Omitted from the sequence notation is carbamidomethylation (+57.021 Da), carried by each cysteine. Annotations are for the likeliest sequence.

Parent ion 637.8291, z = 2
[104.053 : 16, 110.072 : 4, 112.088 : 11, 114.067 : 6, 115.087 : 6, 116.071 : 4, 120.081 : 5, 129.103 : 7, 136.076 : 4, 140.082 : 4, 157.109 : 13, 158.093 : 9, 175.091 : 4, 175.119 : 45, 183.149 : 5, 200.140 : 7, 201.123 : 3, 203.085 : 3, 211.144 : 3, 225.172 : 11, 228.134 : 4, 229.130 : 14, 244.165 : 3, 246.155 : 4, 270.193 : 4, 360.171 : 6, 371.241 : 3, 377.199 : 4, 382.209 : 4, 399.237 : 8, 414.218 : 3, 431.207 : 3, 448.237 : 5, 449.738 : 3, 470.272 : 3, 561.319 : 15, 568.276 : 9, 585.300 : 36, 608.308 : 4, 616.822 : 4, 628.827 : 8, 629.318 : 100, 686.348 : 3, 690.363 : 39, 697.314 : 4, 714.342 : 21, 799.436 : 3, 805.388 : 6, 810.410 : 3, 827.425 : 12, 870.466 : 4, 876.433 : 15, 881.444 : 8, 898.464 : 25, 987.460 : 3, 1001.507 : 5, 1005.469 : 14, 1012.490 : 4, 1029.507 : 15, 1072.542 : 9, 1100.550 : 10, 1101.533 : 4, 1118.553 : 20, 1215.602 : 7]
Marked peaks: 104.053 -> imm(M); 112.088 -> imm(R-NH3); 157.109 -> y1-H2O; 158.093 -> y1-NH3; 175.091 -> AM-CO internal; 175.119 -> y1; 203.085 -> AM internal; 229.130 -> y2-NH3; 246.155 -> y2; 270.193 -> b2; 360.171 -> y3-NH3; 371.241 -> a3; 377.199 -> y3; 382.209 -> b3-NH3; 399.237 -> b3; 414.218 -> b7 2+; 431.207 -> y4-NH3; 448.237 -> y4; 449.738 -> b8 2+; 470.272 -> b4; 561.319 -> y5; 568.276 -> b5-NH3; 585.300 -> b5; 628.827 -> precursor-H2O 2+; 629.318 -> precursor-NH3 2+; 686.348 -> a6; 690.363 -> y6; 697.314 -> b6-NH3; 714.342 -> b6; 799.436 -> a7; 805.388 -> y7; 810.410 -> b7-NH3; 827.425 -> b7; 870.466 -> a8; 876.433 -> y8; 881.444 -> b8-NH3; 898.464 -> b8; 987.460 -> y9-H2O; 1001.507 -> a9; 1005.469 -> y9; 1029.507 -> b9; 1072.542 -> a10; 1100.550 -> b10; 1101.533 -> y10-NH3; 1118.553 -> y10
Peptide call: RLEADELAMAR
Confidence in the match: near certain, 99%
Modified residues: none | Molecular formula: C52H91N17O18S | Theoretical neutral mass: 1273.6449 Da | Error: -1.0 ppm | Share of listed intensity explained: 85% | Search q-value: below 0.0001 | From protein: Cytochrome oxidase c assembly domain-containing protein (FUG_LOCUS831, A0A4U9F0P1) | Position in protein: 118-128 | Measured neutral mass: 1273.644 Da

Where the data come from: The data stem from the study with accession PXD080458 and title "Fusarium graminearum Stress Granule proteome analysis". Species: Fusarium graminearum. Sample details: extract: stress granule-enriched fraction. The proteins were cleaved with trypsin. Analysis was carried out on Q Exactive.